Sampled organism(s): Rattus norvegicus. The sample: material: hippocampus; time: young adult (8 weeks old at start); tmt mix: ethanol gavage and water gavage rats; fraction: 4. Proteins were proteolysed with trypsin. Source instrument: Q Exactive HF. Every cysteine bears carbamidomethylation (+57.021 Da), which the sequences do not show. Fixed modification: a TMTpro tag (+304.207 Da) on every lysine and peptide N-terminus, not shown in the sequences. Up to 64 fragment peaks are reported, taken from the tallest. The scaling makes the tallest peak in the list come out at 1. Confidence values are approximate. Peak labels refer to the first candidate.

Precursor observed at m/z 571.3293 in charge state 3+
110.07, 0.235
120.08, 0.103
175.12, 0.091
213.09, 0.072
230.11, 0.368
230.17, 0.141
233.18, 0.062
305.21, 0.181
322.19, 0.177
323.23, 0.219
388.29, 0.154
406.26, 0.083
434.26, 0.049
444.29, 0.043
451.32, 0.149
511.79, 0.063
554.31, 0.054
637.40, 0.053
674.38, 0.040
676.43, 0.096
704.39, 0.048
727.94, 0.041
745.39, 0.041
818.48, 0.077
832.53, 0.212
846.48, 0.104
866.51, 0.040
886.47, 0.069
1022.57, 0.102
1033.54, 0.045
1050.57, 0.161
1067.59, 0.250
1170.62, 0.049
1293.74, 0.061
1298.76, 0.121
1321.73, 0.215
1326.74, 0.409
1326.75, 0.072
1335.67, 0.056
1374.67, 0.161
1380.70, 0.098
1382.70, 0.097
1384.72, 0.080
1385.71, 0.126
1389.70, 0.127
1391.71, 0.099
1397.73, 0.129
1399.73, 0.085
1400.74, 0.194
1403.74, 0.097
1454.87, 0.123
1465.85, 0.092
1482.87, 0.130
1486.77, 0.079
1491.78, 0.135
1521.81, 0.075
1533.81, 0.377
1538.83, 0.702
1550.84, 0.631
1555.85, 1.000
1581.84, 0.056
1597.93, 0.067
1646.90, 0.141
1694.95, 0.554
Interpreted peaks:
- immonium F, 120.08
- y2-NH3, 213.09
- y2, 230.11
- tag ion, 305.21
- a4, 818.48
- b4, 846.48
- y5, 866.51
- b5-NH3, 886.47
- a6, 1022.57
- b6-NH3, 1033.54
- b6, 1050.57
- a7, 1454.87
- b7-NH3, 1465.85
- b7, 1482.87
Best candidate: RQQEGFKPN
Confidence: uncertain
Observed mass: 1710.966 Da